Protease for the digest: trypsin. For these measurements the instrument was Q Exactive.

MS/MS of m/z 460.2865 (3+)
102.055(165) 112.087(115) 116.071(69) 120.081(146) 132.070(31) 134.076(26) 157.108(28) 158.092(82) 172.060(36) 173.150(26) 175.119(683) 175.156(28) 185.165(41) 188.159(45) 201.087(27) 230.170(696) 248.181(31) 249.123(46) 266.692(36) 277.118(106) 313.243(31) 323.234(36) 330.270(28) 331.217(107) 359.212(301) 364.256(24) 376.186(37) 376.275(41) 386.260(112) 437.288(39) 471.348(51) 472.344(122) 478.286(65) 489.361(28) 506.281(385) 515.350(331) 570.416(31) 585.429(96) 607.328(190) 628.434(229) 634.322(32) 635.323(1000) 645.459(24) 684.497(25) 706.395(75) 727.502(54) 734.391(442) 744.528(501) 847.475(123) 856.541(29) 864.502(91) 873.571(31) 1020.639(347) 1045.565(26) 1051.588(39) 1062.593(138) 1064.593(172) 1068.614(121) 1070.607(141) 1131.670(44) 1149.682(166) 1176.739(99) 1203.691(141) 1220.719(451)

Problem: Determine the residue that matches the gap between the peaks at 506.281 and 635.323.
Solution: For a gap of 129.042, the match is glutamate (E), with residue mass 129.043.

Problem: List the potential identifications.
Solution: (+229.16)-EFEVIK(+229.16)R
Certainty: confident
Not ruled out: none

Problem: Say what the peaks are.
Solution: 175.119 (y1 +R); 266.692 (y2 2+ +K(+229.16)); 645.459 (y3 +I); 323.234 (y3 2+); 744.528 (y4 +V); 873.571 (y5 +E); 437.288 (y5 2+); 1020.639 (y6 +F); 359.212 (b1 +(+229.16)-E); 506.281 (b2 +F); 635.323 (b3 +E); 734.391 (b4 +V); 847.475 (b5 +I); 157.108 (y1-H2O); 158.092 (y1-NH3); 515.350 (y2-NH3); 628.434 (y3-NH3); 727.502 (y4-NH3); 364.256 (y4-NH3 2+); 856.541 (y5-NH3); 331.217 (a1); 478.286 (a2); 607.328 (a3); 706.395 (a4); 249.123 (internal FE-CO); 277.118 (internal FE); 376.186 (internal FEV); 471.348 (internal IK(+229.16)); 570.416 (internal VIK(+229.16)); 102.055 (Imm-E); 112.087 (Imm-R-NH3); 120.081 (Imm-F); 230.170 (tag ion)

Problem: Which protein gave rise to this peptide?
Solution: Uncharacterized protein conserved in bacteria (NCTC7972_02138, A0A8G2M9B5), residues 14 to 20; it is shared, with other genes numbering 8.

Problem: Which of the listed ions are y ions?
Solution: y1, y2, y3, y4, y5 and y6.

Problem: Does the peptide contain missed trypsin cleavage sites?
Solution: Total missed: 1 (after K6).

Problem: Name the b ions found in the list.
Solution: b1, b2, b3, b4 and b5.